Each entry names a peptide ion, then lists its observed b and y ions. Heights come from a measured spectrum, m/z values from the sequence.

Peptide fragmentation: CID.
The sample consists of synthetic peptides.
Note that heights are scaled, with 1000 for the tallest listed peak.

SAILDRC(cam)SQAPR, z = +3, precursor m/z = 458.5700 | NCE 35
• 136.589 / 1 [y2++]
• 159.076 / 61 [b2+]
• 172.108 / 1 [y3++]
• 175.119 / 2 [y1+]
• 236.137 / 3 [y4++]
• 272.160 / 121 [b3+]
• 272.172 / 121 [y2+]
• 279.653 / 6 [y5++]
• 328.690 / 10 [b6++]
• 343.209 / 50 [y3+]
• 359.669 / 10 [y6++]
• 385.245 / 52 [b4+]
• 408.705 / 17 [b7++]
• 437.719 / 48 [y7++]
• 452.221 / 33 [b8++]
• 471.267 / 31 [y4+]
• 495.233 / 355 [y8++]
• 500.271 / 4 [b5+]
• 516.251 / 39 [b9++]
• 551.769 / 937 [b10++]
• 551.775 / 937 [y9++]
• 558.299 / 20 [y5+]
• 600.296 / 20 [b11++]
• 608.317 / 1000 [y10++]
• 643.835 / 14 [y11++]
• 656.373 / 4 [b6+]
• 718.330 / 8 [y6+]
• 816.403 / 2 [b7+]
• 903.435 / 2 [b8+]

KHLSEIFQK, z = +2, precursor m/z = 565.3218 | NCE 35
• 266.161 / 28 [b2+]
• 268.166 / 1 [y4++]
• 275.171 / 15 [y2+]
• 298.164 / 1 [b5++]
• 376.203 / 6 [y6++]
• 379.245 / 32 [b3+]
• 422.240 / 36 [y3+]
• 428.240 / 8 [b7++]
• 466.277 / 21 [b4+]
• 492.269 / 99 [b8++]
• 501.274 / 1000 [y8++]
• 535.324 / 57 [y4+]
• 595.320 / 22 [b5+]
• 664.366 / 24 [y5+]
• 708.404 / 32 [b6+]
• 751.398 / 154 [y6+]
• 855.472 / 59 [b7+]
• 864.483 / 198 [y7+]
• 983.531 / 65 [b8+]
• 1001.541 / 156 [y8+]

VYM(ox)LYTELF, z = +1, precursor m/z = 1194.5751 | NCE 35
• 408.213 / 1 [y3+]
• 410.174 / 13 [b3+]
• 509.261 / 2 [y4+]
• 523.258 / 29 [b4+]
• 672.324 / 13 [y5+]
• 686.322 / 121 [b5+]
• 785.408 / 12 [y6+]
• 787.370 / 58 [b6+]
• 916.412 / 356 [b7+]
• 932.443 / 25 [y7+]
• 1029.496 / 1000 [b8+]
• 1095.507 / 2 [y8+]

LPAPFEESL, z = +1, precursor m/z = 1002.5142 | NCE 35
• 282.181 / 1 [b3+]
• 348.177 / 10 [y3+]
• 379.234 / 7 [b4+]
• 477.219 / 17 [y4+]
• 526.302 / 55 [b5+]
• 624.288 / 14 [y5+]
• 655.345 / 130 [b6+]
• 721.340 / 1000 [y6+]
• 784.388 / 254 [b7+]
• 792.377 / 197 [y7+]
• 871.420 / 151 [b8+]
• 889.430 / 241 [y8+]

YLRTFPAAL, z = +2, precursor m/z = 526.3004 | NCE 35
• 203.139 / 79 [y2+]
• 274.176 / 4 [y3+]
• 277.155 / 13 [b2+]
• 341.190 / 1 [b5++]
• 371.229 / 178 [y4+]
• 388.227 / 1 [y7++]
• 389.716 / 27 [b6++]
• 425.235 / 70 [b7++]
• 433.256 / 25 [b3+]
• 444.769 / 3 [y8++]
• 460.753 / 1000 [b8++]
• 534.303 / 8 [b4+]
• 619.345 / 9 [y6+]
• 681.372 / 213 [b5+]
• 775.446 / 40 [y7+]
• 778.425 / 9 [b6+]
• 849.462 / 203 [b7+]
• 888.530 / 2 [y8+]
• 920.499 / 183 [b8+]

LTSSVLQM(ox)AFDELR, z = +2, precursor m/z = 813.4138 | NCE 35
• 288.203 / 99 [y2+]
• 302.171 / 2 [b3+]
• 389.203 / 19 [b4+]
• 417.246 / 105 [y3+]
• 449.210 / 8 [y7++]
• 488.271 / 104 [b5+]
• 513.240 / 19 [y8++]
• 532.273 / 366 [y4+]
• 569.782 / 68 [y9++]
• 601.356 / 121 [b6+]
• 619.316 / 52 [y10++]
• 662.832 / 96 [y11++]
• 679.341 / 396 [y5+]
• 706.348 / 281 [y12++]
• 729.414 / 148 [b7+]
• 750.378 / 422 [y6+]
• 756.872 / 156 [y13++]
• 876.450 / 115 [b8+]
• 897.413 / 562 [y7+]
• 947.487 / 145 [b9+]
• 1025.472 / 646 [y8+]
• 1094.555 / 159 [b10+]
• 1138.556 / 1000 [y9+]
• 1209.582 / 171 [b11+]
• 1237.625 / 150 [y10+]
• 1324.657 / 98 [y11+]
• 1338.625 / 97 [b12+]
• 1411.689 / 31 [y12+]
• 1451.709 / 143 [b13+]

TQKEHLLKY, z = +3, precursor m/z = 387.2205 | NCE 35
• 182.081 / 184 [y1+]
• 212.134 / 60 [y3++]
• 230.114 / 292 [b2+]
• 244.129 / 2 [b4++]
• 268.676 / 125 [y4++]
• 310.176 / 112 [y2+]
• 312.659 / 201 [b5++]
• 337.205 / 88 [y5++]
• 358.208 / 23 [b3+]
• 401.727 / 69 [y6++]
• 423.260 / 222 [y3+]
• 425.743 / 49 [b7++]
• 465.774 / 1000 [y7++]
• 487.251 / 25 [b4+]
• 489.790 / 400 [b8++]
• 529.803 / 135 [y8++]
• 536.344 / 249 [y4+]
• 624.310 / 50 [b5+]
• 673.403 / 21 [y5+]
• 737.394 / 19 [b6+]
• 802.446 / 28 [y6+]
• 850.478 / 67 [b7+]

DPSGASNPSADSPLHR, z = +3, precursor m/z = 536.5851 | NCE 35
• 175.119 / 16 [y1+]
• 213.087 / 150 [b2+]
• 213.135 / 150 [y3++]
• 261.661 / 28 [y4++]
• 300.119 / 115 [b3+]
• 305.177 / 123 [y5++]
• 312.178 / 23 [y2+]
• 357.140 / 34 [b4+]
• 362.690 / 19 [y6++]
• 398.209 / 158 [y7++]
• 425.262 / 40 [y3+]
• 428.178 / 137 [b5+]
• 441.725 / 16 [y8++]
• 490.251 / 248 [y9++]
• 515.210 / 84 [b6+]
• 522.315 / 119 [y4+]
• 547.273 / 165 [y10++]
• 590.789 / 335 [y11++]
• 609.347 / 90 [y5+]
• 626.307 / 240 [y12++]
• 629.253 / 57 [b7+]
• 654.818 / 658 [y13++]
• 698.334 / 1000 [y14++]
• 717.318 / 37 [b15++]
• 724.374 / 107 [y6+]
• 726.305 / 11 [b8+]
• 795.411 / 88 [y7+]
• 813.337 / 16 [b9+]
• 882.443 / 14 [y8+]
• 884.374 / 12 [b10+]
• 979.496 / 41 [y9+]
• 999.401 / 24 [b11+]
• 1086.433 / 5 [b12+]
• 1093.538 / 1 [y10+]
• 1180.571 / 2 [y11+]
• 1296.570 / 1 [b14+]

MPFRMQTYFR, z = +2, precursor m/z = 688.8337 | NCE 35
• 229.101 / 16 [b2+]
• 322.187 / 98 [y2+]
• 332.159 / 17 [b5++]
• 376.169 / 125 [b3+]
• 396.188 / 3 [b6++]
• 423.202 / 7 [y6++]
• 446.712 / 36 [b7++]
• 485.251 / 188 [y3+]
• 501.253 / 259 [y7++]
• 528.244 / 58 [b8++]
• 532.270 / 308 [b4+]
• 574.787 / 290 [y8++]
• 586.298 / 315 [y4+]
• 601.778 / 46 [b9++]
• 623.313 / 273 [y9++]
• 663.311 / 157 [b5+]
• 714.357 / 298 [y5+]
• 791.369 / 242 [b6+]
• 845.397 / 1000 [y6+]
• 892.417 / 179 [b7+]
• 1001.499 / 44 [y7+]
• 1055.480 / 514 [b8+]
• 1148.567 / 11 [y8+]
• 1202.549 / 781 [b9+]
• 1245.620 / 10 [y9+]

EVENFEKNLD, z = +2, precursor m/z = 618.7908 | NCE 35
• 229.118 / 54 [b2+]
• 247.129 / 101 [y2+]
• 358.161 / 28 [b3+]
• 361.172 / 54 [y3+]
• 383.193 / 3 [y6++]
• 438.709 / 11 [b7++]
• 440.214 / 6 [y7++]
• 472.204 / 95 [b4+]
• 489.267 / 203 [y4+]
• 495.730 / 442 [b8++]
• 504.735 / 58 [y8++]
• 552.272 / 1000 [b9++]
• 554.269 / 18 [y9++]
• 619.272 / 2 [b5+]
• 748.315 / 168 [b6+]
• 765.378 / 115 [y6+]
• 876.410 / 136 [b7+]
• 879.421 / 122 [y7+]
• 990.453 / 526 [b8+]
• 1008.463 / 149 [y8+]
• 1103.537 / 41 [b9+]
• 1107.532 / 1 [y9+]

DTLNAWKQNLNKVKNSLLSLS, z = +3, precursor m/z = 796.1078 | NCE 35
• 217.082 / 1 [b2+]
• 306.166 / 16 [y3+]
• 330.166 / 13 [b3+]
• 415.214 / 16 [b7++]
• 419.250 / 29 [y4+]
• 431.256 / 18 [y8++]
• 444.209 / 52 [b4+]
• 479.243 / 29 [b8++]
• 515.246 / 126 [b5+]
• 532.334 / 29 [y5+]
• 536.265 / 71 [b9++]
• 592.807 / 166 [b10++]
• 619.366 / 33 [y6+]
• 649.828 / 69 [b11++]
• 658.401 / 45 [y12++]
• 701.325 / 137 [b6+]
• 713.875 / 163 [b12++]
• 715.422 / 138 [y13++]
• 733.409 / 107 [y7+]
• 763.410 / 277 [b13++]
• 779.452 / 117 [y14++]
• 827.457 / 225 [b14++]
• 829.420 / 28 [b7+]
• 843.499 / 72 [y15++]
• 861.504 / 104 [y8+]
• 884.479 / 198 [b15++]
• 927.995 / 168 [b16++]
• 936.539 / 228 [y16++]
• 957.479 / 77 [b8+]
• 960.572 / 121 [y9+]
• 972.057 / 130 [y17++]
• 984.537 / 514 [b17++]
• 1029.079 / 153 [y18++]
• 1041.079 / 1000 [b18++]
• 1071.522 / 88 [b9+]
• 1084.595 / 681 [b19++]
• 1085.621 / 170 [y19++]
• 1088.667 / 58 [y10+]
• 1141.137 / 47 [b20++]
• 1184.606 / 73 [b10+]
• 1202.710 / 41 [y11+]
• 1298.649 / 31 [b11+]
• 1315.794 / 12 [y12+]
• 1525.812 / 17 [b13+]
• 1557.896 / 5 [y14+]
• 1653.907 / 4 [b14+]
• 1767.950 / 3 [b15+]

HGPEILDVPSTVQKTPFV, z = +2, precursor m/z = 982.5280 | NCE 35
• 362.207 / 105 [y3+]
• 421.183 / 27 [b4+]
• 463.255 / 64 [y4+]
• 479.753 / 4 [b9++]
• 523.269 / 7 [b10++]
• 534.267 / 70 [b5+]
• 552.308 / 5 [y10++]
• 591.350 / 68 [y5+]
• 623.327 / 5 [b12++]
• 647.351 / 99 [b6+]
• 659.356 / 5 [y12++]
• 687.357 / 11 [b13++]
• 719.409 / 51 [y6+]
• 751.404 / 36 [b14++]
• 762.378 / 538 [b7+]
• 801.928 / 1000 [b15++]
• 818.477 / 33 [y7+]
• 850.454 / 62 [b16++]
• 861.446 / 765 [b8+]
• 885.488 / 75 [y16++]
• 913.999 / 95 [y17++]
• 919.525 / 28 [y8+]
• 923.989 / 272 [b17++]
• 958.499 / 18 [b9+]
• 1006.557 / 17 [y9+]
• 1045.531 / 24 [b10+]
• 1103.609 / 455 [y10+]
• 1146.579 / 43 [b11+]
• 1202.678 / 317 [y11+]
• 1245.647 / 163 [b12+]
• 1317.705 / 61 [y12+]
• 1373.706 / 172 [b13+]
• 1430.789 / 63 [y13+]
• 1501.801 / 212 [b14+]
• 1543.873 / 16 [y14+]
• 1602.849 / 60 [b15+]
• 1672.916 / 2 [y15+]
• 1769.968 / 25 [y16+]
• 1826.990 / 5 [y17+]